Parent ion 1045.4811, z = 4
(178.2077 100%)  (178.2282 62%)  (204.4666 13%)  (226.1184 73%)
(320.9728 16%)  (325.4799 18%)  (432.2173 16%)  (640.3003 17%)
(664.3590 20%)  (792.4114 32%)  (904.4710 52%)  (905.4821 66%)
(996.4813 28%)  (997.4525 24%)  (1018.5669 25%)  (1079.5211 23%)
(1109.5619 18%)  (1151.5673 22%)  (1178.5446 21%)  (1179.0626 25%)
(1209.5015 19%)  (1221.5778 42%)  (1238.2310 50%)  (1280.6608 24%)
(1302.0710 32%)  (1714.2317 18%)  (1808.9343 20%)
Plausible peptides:
1) [Acetyl]-AEPQPPSGGLTDEAALSC[Carbamidomethyl]C[Carbamidomethyl]SDADPSTK[GG]DFLLQQTM[Oxidation]LR, probability 60%
2) other, probability 40%
Peaks accounted for: y7 905.4821; y14++ 904.4710; y21++ 1302.0710; y8 1018.5669; y10 1280.6608; y19++ 1178.5446

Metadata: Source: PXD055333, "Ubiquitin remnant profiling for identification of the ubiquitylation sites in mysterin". Organism: Homo sapiens. Sample conditions: strain: HEK293T; material: cells; genotype: mysterin RING finger mutant (H4014N) overexpression; extract: K-ε-GG ubiquitin remnant peptide enrichment. The peptides result from digestion with trypsin. Which instrument and fragmentation? Orbitrap Fusion Lumos and HCD.